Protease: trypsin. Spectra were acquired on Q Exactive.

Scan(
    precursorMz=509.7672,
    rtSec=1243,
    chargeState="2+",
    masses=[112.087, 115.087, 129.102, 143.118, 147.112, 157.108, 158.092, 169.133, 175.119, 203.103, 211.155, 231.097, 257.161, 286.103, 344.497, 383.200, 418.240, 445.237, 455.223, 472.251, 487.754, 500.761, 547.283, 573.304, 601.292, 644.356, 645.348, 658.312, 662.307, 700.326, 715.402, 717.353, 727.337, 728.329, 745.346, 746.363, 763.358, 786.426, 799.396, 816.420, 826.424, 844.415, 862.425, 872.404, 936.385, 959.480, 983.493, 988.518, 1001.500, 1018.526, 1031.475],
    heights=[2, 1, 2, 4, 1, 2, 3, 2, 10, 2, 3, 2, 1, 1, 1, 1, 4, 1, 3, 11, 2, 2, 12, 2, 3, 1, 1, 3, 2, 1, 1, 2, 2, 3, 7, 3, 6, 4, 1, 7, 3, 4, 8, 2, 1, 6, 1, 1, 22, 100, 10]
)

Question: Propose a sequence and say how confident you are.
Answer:
1. RVTDEGSVR 99%

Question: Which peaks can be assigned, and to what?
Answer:
1018.526	parent+
547.283	y5+
472.251	b4+
175.119	y1+
862.425	y8+
745.346	b7+
816.420	a8+
763.358	y7+
418.240	y4+
844.415	b8+
158.092	y1-NH3+
455.223	b4-NH3+
601.292	b5+
658.312	b6+
727.337	b7-H2O+
717.353	a7+
500.761	parent-H2O++
662.307	y6+
112.087	immonium R-NH3
157.108	y1-H2O+
257.161	y2-NH3+

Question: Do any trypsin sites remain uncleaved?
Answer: Missed cleavage count: 1; located after R1.

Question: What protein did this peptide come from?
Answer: Synaptopodin 2-like protein (Synpo2l, Q8BWB1), residues 83 to 91.

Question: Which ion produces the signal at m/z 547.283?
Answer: mz=547.283; ion=y5+; description=the last 5 residues (EGSVR), charge 1+

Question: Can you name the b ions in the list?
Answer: b4, b5, b6, b7 and b8.